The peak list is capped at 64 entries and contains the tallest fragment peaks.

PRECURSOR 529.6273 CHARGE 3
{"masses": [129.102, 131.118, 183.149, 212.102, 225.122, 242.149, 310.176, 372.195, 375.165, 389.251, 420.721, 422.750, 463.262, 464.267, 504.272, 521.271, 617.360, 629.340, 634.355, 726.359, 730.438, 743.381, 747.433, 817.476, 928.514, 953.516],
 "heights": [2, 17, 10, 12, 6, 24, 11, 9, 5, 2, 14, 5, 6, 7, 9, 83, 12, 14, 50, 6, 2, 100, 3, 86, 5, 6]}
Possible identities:
- LFRPDNPLLPNYK - 99%
Elemental formula: C75H115N19O19; Precursor error: -1.0 ppm; Bond coverage: 6 of 12; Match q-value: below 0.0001; Observed mass: 1585.860 Da; Order not fixed by the main ion series: L1-D5, P10-N11, Y12-K13
What each peak is: 129.102 y1-18, 212.102 internal NP, 310.176 y2, 372.195 b6^2, 375.165 internal PNY, 420.721 b7^2, 422.750 y7^2, 521.271 y4, 629.340 b5, 634.355 y5, 726.359 b6-17, 743.381 b6, 747.433 y6, 953.516 b8

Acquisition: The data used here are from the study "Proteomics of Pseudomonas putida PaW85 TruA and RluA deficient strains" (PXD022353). Sampled organism(s): Pseudomonas putida KT2440. Experimental condition: strain: PaW85 (KT2440 isogenic); material: whole cells; genotype: truA deletion; medium: M9 glucose + casamino acids; time: mid-log phase. Enzymatic digestion was performed using trypsin. Instrument used: LTQ Orbitrap XL.